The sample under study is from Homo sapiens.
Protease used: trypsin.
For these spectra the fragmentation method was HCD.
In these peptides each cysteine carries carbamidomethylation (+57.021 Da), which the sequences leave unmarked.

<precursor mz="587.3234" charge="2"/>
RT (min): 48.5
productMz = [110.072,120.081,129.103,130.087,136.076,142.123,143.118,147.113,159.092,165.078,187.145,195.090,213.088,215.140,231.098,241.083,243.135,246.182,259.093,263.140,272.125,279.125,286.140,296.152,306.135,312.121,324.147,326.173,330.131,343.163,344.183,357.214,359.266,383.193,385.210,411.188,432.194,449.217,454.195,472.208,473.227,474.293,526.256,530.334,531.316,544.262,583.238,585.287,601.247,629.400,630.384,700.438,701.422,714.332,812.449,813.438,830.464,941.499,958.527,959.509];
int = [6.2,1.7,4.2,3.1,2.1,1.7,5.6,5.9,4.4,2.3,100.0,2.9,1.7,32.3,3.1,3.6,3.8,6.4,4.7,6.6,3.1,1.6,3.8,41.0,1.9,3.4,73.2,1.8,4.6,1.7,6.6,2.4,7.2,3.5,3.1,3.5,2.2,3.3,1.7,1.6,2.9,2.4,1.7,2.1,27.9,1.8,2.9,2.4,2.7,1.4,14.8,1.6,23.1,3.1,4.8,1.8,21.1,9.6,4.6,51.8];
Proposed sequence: TLEEAVGN(deam)IVK
Estimated probability: 99%
Calculated monoisotopic mass: 1172.6289 Da
Precursor mass error: +2.9 ppm
Explained intensity: 66%
Bond coverage: 9 of 10
From protein: Coatomer subunit gamma-1 (COPG1, Q9Y678)
Location: 796-806
Measured neutral mass: 1172.632 Da
Residues whose order the peaks leave open: T1-L2
Identified fragments: 187.145 = a2; 959.509 = y9; 215.140 = b2; 531.316 = y5; 701.422 = y7; 830.464 = y8; 630.384 = y6; 941.499 = y9-H2O; 359.266 = y3; 344.183 = b3; 246.182 = y2; 147.113 = y1; 812.449 = y8-H2O; 259.093 = internal-EE; 330.131 = internal-EEA; 129.103 = y1-H2O; 243.135 = internal-LE; 286.140 = internal-GN(deam)I; 241.083 = internal-EE-H2O; 312.121 = internal-EEA-H2O; 130.087 = y1-NH3; 231.098 = internal-EE-CO; 272.125 = internal-VGN(deam); 385.210 = internal-VGN(deam)I; 473.227 = b4; 474.293 = y4; 326.173 = b3-H2O; 544.262 = b5; 813.438 = y8-NH3; 526.256 = b5-H2O; 343.163 = internal-AVGN(deam)